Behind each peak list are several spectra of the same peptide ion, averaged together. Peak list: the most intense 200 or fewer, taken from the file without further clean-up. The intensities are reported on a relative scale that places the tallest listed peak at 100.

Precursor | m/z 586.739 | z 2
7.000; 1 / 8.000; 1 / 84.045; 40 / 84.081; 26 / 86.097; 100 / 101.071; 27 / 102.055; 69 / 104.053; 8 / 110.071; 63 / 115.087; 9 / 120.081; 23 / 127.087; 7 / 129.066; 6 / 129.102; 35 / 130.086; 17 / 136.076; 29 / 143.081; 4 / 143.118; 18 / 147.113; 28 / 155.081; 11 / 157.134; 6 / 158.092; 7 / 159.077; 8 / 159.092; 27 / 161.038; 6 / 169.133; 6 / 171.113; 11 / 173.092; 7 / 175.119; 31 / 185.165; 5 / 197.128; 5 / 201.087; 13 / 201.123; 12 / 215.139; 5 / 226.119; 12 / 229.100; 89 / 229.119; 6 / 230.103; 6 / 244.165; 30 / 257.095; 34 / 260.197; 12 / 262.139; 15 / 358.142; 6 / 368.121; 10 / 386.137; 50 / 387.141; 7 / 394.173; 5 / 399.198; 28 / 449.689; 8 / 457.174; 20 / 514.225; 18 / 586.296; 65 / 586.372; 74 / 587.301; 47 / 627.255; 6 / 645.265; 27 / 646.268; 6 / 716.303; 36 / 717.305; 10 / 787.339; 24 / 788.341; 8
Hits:
  C[Pyro-carbamidomethyl]LEAAMDHDK, confident, 99%
Modified residues: cyclised carbamidomethylation on C1; Monoisotopic mass: 1171.4638 Da; Matched intensity: 63%; Cleavages seen: 8 of 9; Protein match: Lon protease (lon, P0A9M0); Location: 39-48; Stretches of unproven order: C1-L2
Peak annotations: 86.097 [imm L/I], 229.100 [a2], 102.055 [imm E], 110.071 [imm H], 386.137 [b3], 84.045 [imm E-H2O], 716.303 [y6], 129.102 [y1-H2O], 257.095 [b2], 147.113 [y1], 399.198 [y3], 645.265 [y5], 84.081 [imm K-NH3], 787.339 [y7], 457.174 [b4], 514.225 [y4], 130.086 [y1-NH3], 262.139 [y2], 201.087 [int(EA)], 368.121 [int(DHD)], 717.305 [y6 M+1], 115.087 [int(AA-CO)], 449.689 [y8-H2O 2+], 788.341 [y7 M+1], 104.053 [imm M], 173.092 [int(EA-CO)], 387.141 [b3 M+1], 358.142 [a3], 646.268 [y5 M+1], 627.255 [y5-H2O], 230.103 [a2 M+1], 394.173 [y7 2+], 143.081 [int(AA)]

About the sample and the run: This one is from Escherichia coli. Spectra were acquired by HCD fragmentation.